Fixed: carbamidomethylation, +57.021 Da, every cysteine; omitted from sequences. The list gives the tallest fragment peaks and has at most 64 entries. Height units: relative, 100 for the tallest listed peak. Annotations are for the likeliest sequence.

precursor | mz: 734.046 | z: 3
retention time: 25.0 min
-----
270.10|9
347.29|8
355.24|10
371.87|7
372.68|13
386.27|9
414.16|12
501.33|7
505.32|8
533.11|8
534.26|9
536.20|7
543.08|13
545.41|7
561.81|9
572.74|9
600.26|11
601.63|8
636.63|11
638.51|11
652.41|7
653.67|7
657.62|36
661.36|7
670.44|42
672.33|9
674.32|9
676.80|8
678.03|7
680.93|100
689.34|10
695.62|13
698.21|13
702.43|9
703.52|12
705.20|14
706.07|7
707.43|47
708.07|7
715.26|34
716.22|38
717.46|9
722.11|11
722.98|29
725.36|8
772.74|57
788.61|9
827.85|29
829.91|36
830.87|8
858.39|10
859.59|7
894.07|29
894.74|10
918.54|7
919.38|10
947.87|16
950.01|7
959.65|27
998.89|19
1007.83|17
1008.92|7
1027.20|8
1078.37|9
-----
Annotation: 347.29 (y3), 715.26 (y13^2), 772.74 (y14^2), 829.91 (y15^2), 894.07 (y16^2), 657.62 (b6), 572.74 (b10^2), 636.63 (b11^2), 707.43 (b13^2), 959.65 (a9)
Suggested sequence: GQVEKDDSQRQAALQAQAEK (99%)
Modified residues: none
Chemical formula: C89H150N30O35
Calculated monoisotopic mass: 2199.0880 Da
Intensity explained: 29%
Backbone bonds with an ion: 8 of 19
Neutral mass: 2199.116 Da

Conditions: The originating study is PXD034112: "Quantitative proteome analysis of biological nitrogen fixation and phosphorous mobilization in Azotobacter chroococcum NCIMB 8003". Sample details: organism: Azotobacter chroococcum; strain: NCIMB 8003; material: cells. Enzymatic digestion was performed using trypsin. The peptide ions were fragmented by CID; the mass spectrometer was Orbitrap Fusion. Fragment tolerance: 0.5 m/z.